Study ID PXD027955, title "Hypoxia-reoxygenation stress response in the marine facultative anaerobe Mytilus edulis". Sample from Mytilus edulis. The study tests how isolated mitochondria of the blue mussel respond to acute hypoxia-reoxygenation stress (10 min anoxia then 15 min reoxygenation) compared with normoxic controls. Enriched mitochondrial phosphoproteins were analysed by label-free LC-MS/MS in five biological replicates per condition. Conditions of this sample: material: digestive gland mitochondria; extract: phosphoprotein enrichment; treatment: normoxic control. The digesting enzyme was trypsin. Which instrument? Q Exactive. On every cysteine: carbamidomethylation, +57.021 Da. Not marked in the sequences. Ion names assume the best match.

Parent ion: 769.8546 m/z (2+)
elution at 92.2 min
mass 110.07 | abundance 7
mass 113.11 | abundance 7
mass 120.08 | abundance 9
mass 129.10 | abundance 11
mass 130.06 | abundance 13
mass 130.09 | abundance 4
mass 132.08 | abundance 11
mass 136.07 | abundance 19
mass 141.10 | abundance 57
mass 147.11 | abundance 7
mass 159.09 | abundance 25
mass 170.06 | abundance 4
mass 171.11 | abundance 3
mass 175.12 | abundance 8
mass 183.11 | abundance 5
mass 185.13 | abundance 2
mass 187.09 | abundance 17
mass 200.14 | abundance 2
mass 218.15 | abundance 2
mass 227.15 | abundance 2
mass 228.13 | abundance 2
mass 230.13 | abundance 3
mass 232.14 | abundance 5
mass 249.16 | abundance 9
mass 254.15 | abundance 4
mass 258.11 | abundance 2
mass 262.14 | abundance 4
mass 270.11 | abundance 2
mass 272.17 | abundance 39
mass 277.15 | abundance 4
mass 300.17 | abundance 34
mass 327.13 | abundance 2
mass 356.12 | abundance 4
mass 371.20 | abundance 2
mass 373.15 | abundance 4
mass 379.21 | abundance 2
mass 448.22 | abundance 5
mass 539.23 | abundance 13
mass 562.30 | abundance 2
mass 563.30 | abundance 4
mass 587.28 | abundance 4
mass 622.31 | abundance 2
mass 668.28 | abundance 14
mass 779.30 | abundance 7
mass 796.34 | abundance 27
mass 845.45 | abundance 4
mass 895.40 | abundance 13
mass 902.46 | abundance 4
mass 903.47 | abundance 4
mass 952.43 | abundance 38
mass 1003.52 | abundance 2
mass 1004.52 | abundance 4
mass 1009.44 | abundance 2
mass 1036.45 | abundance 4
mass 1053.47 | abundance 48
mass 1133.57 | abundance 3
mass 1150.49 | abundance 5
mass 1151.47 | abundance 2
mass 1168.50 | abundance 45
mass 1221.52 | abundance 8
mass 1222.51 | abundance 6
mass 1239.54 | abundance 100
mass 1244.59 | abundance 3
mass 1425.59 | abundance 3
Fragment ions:
175.12  y1
232.14  y2
379.21  y3
539.23  y4
668.28  y5
796.34  y6
895.40  y7
952.43  y8
1053.47  y9
1168.50  y10
1239.54  y11
1425.59  y12
300.17  b2
371.20  b3
587.28  b5
779.30  y6-NH3
1036.45  y9-NH3
1150.49  y10-H2O
1151.47  y10-NH3
1221.52  y11-H2O
1222.51  y11-NH3
272.17  a2
200.14  int. VQ-CO
228.13  int. VQ
258.11  int. QE
373.15  int. WAD
120.08  F immonium
159.09  W immonium
Peptide call: LWADTGVQECFGR
Match probability: 0.99
Other candidates: none close
PTMs: only the fixed ones
Chemical formula: C67H99N19O21S
Monoisotopic mass: 1537.6984 Da
Explained intensity: 66%
Backbone bonds with an ion: 12 of 12
Taxon: Mytilus edulis
Neutral mass: 1537.695 Da
Residues the ladder does not order: none